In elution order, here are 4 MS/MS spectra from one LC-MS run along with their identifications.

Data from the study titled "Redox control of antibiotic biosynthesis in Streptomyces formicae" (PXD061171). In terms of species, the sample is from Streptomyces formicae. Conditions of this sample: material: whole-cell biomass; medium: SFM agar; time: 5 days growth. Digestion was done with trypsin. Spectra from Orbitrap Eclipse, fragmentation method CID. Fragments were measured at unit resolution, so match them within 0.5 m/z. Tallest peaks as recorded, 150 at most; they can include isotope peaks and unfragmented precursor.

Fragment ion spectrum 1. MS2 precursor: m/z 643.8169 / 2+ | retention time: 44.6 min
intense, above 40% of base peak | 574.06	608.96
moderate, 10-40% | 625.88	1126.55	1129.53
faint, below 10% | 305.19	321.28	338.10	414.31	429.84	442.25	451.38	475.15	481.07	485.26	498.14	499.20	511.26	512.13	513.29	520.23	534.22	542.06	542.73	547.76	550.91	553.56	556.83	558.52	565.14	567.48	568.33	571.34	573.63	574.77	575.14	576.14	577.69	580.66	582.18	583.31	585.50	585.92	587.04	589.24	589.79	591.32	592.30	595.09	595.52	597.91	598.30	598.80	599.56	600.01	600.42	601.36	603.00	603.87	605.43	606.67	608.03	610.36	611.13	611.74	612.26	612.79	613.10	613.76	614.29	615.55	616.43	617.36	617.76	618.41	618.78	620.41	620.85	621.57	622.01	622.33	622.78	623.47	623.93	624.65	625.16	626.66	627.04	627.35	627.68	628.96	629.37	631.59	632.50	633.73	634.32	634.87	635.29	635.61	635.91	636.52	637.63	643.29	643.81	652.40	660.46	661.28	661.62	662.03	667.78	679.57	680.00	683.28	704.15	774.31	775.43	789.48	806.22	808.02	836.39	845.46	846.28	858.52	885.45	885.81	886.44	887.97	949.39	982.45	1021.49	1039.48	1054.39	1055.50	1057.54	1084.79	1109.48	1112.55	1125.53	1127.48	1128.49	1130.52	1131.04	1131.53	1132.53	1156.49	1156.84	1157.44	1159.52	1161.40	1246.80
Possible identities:
1. (tmtpro)-HAFEC(cam)YR | 98%
Formula: C51[13C]7H84N14[15N]2O15S
Precursor mass error: -0.5 ppm
Share of listed intensity explained: 9%
Stretches of unproven order: F3-E4, C5-R7
Fragment matches: y3 (498.14) | y5 (774.31) | y6 (845.46) | b1 (442.25) | b2 (513.29) | b4 (789.48) | precursor-H2O^2 (634.87) | y3 13C (499.20) | y5 13C (775.43) | y6 13C (846.28)

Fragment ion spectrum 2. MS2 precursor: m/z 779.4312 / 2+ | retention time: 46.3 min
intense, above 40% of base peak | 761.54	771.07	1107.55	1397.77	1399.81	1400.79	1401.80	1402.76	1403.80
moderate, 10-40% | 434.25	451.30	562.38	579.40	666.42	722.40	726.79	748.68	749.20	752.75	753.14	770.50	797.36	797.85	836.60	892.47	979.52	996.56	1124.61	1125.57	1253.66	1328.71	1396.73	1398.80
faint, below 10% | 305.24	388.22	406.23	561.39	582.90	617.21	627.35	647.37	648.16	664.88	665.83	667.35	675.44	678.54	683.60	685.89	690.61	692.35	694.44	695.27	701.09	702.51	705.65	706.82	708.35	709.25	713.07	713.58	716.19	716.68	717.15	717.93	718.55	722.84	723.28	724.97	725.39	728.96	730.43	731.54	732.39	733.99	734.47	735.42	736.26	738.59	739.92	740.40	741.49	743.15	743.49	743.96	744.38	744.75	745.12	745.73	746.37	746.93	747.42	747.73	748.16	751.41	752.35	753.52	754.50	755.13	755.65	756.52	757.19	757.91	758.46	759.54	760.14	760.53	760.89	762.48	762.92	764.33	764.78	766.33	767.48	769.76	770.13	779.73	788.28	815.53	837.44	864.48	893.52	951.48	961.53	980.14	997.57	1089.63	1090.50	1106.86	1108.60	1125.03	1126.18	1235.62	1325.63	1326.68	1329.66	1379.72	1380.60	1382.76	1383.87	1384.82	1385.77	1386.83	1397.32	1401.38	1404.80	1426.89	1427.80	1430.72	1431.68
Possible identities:
1. (tmtpro)-EQC(cam)GLSQK(tmtpro) | 99%
Formula: C53[13C]14H114N14[15N]4O21S
Precursor mass error: +0.0 ppm
Share of listed intensity explained: 26%
Species: Streptomyces formicae
Stretches of unproven order: G4-L5
Fragment matches: y1 (451.30) | y2 (579.40) | y3 (666.42) | y5 (836.60) | y6 (996.56) | y7 (1124.61) | b1 (434.25) | b2 (562.38) | b3 (722.40) | b5 (892.47) | b6 (979.52) | b7 (1107.55) | y2-H2O (561.39) | b6-H2O (961.53) | b7-H2O (1089.63) | a1 (406.23) | a3 (694.44) | a5 (864.48) | precursor-H2O^2 (770.50) | y3 13C (667.35) | y5 13C (837.44) | b5 13C (893.52) | y6 13C (997.57) | b7 13C (1108.60)

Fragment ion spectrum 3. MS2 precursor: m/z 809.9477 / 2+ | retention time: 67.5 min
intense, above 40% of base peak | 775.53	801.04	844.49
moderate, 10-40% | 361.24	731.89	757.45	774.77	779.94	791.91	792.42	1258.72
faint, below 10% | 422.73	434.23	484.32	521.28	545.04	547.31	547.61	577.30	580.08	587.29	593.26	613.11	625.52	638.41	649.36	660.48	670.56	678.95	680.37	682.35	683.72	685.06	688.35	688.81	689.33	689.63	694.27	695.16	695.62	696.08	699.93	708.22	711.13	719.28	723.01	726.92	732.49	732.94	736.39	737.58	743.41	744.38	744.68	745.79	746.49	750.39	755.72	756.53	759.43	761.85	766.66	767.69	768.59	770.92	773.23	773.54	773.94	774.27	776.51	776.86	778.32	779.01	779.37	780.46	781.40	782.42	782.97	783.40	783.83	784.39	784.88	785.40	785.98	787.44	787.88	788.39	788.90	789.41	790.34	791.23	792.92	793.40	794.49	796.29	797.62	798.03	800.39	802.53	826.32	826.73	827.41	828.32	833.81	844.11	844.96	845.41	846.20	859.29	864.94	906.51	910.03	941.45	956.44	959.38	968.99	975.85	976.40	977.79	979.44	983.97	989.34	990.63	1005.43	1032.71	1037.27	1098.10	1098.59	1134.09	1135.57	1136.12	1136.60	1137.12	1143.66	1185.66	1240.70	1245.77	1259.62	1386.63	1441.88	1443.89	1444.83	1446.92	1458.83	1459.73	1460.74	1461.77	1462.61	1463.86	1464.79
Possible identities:
1. (tmtpro)-ELLDTRPEWR | 99%
Formula: C66[13C]7H116N18[15N]2O21
Precursor mass error: +0.6 ppm
Share of listed intensity explained: 48%
Species: Streptomyces formicae
Stretches of unproven order: P7-E8
Fragment matches: y2 (361.24) | y4 (587.29) | y5 (743.41) | y6 (844.49) | y6^2 (422.73) | y9 (1185.66) | b1 (434.23) | b3 (660.48) | b4 (775.53) | b6 (1032.71) | b8 (1258.72) | b9 (1444.83) | y6-NH3 (827.41) | b4-H2O (757.45) | b8-H2O (1240.70) | precursor-H2O^2 (801.04) | b4 13C (776.51) | y6-NH3 13C (828.32) | b8 13C (1259.62)

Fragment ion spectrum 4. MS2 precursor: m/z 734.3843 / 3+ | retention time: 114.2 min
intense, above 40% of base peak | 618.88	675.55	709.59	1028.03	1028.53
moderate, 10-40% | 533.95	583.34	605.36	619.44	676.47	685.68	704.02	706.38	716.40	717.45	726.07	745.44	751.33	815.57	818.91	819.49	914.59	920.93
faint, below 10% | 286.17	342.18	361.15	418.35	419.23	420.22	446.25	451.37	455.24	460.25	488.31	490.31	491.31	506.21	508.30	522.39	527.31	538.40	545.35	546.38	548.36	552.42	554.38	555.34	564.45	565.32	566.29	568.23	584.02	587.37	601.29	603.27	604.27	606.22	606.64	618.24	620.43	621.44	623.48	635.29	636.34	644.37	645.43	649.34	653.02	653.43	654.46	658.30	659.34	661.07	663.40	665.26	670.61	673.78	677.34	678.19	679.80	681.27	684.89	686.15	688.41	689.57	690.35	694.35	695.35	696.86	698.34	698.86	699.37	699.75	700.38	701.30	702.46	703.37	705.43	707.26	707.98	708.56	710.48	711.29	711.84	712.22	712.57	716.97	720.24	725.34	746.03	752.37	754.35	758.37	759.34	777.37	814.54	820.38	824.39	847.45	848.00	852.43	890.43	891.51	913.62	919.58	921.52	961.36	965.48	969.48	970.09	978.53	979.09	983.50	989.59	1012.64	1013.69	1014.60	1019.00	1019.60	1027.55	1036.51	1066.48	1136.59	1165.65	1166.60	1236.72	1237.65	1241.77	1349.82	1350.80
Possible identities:
1. (tmtpro)-ASLEDVFVALTGEGFDVAG | 90%
Formula: C93[13C]7H154N20[15N]2O33
Precursor mass error: +3.9 ppm
Share of listed intensity explained: 40%
Species: Streptomyces formicae
Stretches of unproven order: A1-V6, D16-V17, A18-G19
Fragment matches: y4 (361.15) | y5 (508.30) | y6 (565.32) | y7 (694.35) | y8 (751.33) | y9 (852.43) | y10 (965.48) | y11 (1036.51) | b6 (919.58) | b7 (1066.48) | b7^2 (533.95) | b8 (1165.65) | b8^2 (583.34) | b9 (1236.72) | b9^2 (618.88) | b10 (1349.82) | b10^2 (675.55) | b11^2 (726.07) | b13^2 (818.91) | b14^2 (847.45) | b15^2 (920.93) | b17^2 (1028.03) | b12-H2O^2 (745.44) | y6 13C (566.29) | y7 13C (695.35) | y8 13C (752.37) | b8 13C (1166.60) | b9 13C (1237.65) | b10 13C (1350.80)